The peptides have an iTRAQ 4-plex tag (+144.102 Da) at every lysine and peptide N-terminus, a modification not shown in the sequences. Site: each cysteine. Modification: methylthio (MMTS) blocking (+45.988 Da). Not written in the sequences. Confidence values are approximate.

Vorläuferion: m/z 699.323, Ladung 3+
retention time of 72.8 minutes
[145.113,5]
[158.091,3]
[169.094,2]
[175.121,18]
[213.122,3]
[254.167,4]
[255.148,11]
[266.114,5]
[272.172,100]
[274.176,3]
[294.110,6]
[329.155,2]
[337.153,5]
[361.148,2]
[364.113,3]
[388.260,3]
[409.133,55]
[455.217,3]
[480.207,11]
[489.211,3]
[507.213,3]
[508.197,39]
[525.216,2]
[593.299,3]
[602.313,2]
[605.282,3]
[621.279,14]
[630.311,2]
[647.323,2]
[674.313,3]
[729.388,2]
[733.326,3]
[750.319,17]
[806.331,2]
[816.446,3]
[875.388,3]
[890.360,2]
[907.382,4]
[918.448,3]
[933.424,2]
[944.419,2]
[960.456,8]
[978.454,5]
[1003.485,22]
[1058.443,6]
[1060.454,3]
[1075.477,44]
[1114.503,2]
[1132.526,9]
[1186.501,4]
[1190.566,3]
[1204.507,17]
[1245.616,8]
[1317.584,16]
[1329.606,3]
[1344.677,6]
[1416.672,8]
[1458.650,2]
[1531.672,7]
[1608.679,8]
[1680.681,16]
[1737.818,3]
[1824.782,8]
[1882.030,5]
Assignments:
175.121: y1 +R
272.172: y2 +P
294.110: b1 +C
409.133: b2 +D
508.197: b3 +V
621.279: b4 +I
750.319: b5 +E
1824.782: b15
158.091: y1-NH3
255.148: y2-NH3
875.388: y7-NH3
1060.454: y9-NH3
1329.606: y12-NH3
1458.650: y13-NH3
266.114: a1
480.207: a3
169.094: int. PA
First choice: CDVIEPATGQGYERDPR, probable
Molecular formula: C84[13C]3H138N25[15N]O30S2; Calculated mass: 2094.9585 Da; Backbone bonds with an ion: 7 of 16; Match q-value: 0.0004; Precursor neutral mass: 2094.947 Da

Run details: Biological source: Acidithiobacillus ferrooxidans ATCC 53993. Cleaved with trypsin. Measurements were performed with TripleTOF 5600 as the instrument.